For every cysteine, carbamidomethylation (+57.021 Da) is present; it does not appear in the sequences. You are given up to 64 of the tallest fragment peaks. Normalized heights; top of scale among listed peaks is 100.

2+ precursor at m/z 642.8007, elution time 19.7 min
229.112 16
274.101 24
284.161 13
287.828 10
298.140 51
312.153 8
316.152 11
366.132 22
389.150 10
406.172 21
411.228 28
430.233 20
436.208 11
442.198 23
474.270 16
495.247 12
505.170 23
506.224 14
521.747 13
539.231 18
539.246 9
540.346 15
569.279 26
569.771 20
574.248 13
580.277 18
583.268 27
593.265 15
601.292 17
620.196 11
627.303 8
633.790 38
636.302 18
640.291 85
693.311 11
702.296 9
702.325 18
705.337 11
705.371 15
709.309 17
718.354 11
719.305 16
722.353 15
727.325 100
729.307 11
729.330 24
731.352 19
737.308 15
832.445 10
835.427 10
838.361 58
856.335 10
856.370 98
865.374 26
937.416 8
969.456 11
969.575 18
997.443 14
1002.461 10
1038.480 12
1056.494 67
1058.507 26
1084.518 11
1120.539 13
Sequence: VESIESGKDGYT
Posterior probability: 0.99
Next best: -
Modified residues: none
Calculated mass: 1283.5881 Da
Cleavages seen: 8 of 11
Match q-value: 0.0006
Measured neutral mass: 1283.587 Da
Residues whose order the peaks leave open: K8-G10, Y11-T12
Assigned peaks:
229.112 16 unassigned
274.101 24 int(ESG)
284.161 13 unassigned
287.828 10 unassigned
298.140 51 b3-H2O
312.153 8 unassigned
316.152 11 b3
366.132 22 unassigned
389.150 10 unassigned
406.172 21 unassigned
411.228 28 b4-H2O
430.233 20 unassigned
436.208 11 unassigned
442.198 23 unassigned
474.270 16 unassigned
495.247 12 unassigned
505.170 23 unassigned
506.224 14 unassigned
521.747 13 unassigned
539.231 18 unassigned
539.246 9 unassigned
540.346 15 unassigned
569.279 26 unassigned
569.771 20 unassigned
574.248 13 unassigned
580.277 18 unassigned
583.268 27 y5
593.265 15 y11++
601.292 17 unassigned
620.196 11 unassigned
627.303 8 b6-H2O
633.790 38 prec-H2O++
636.302 18 unassigned
640.291 85 y6
693.311 11 unassigned
702.296 9 unassigned
702.325 18 b7
705.337 11 unassigned
705.371 15 unassigned
709.309 17 y7-H2O
718.354 11 unassigned
719.305 16 unassigned
722.353 15 unassigned
727.325 100 y7
729.307 11 unassigned
729.330 24 unassigned
731.352 19 unassigned
737.308 15 unassigned
832.445 10 unassigned
835.427 10 unassigned
838.361 58 y8-H2O
856.335 10 unassigned
856.370 98 y8
865.374 26 unassigned
937.416 8 unassigned
969.456 11 y9
969.575 18 unassigned
997.443 14 unassigned
1002.461 10 b10
1038.480 12 y10-H2O
1056.494 67 y10
1058.507 26 unassigned
1084.518 11 unassigned
1120.539 13 unassigned

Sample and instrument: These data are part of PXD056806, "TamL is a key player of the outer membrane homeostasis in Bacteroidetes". Origin (species): Flavobacterium johnsoniae. The sample: medium: CYE medium. The protease here was trypsin. Recorded on timsTOF Pro.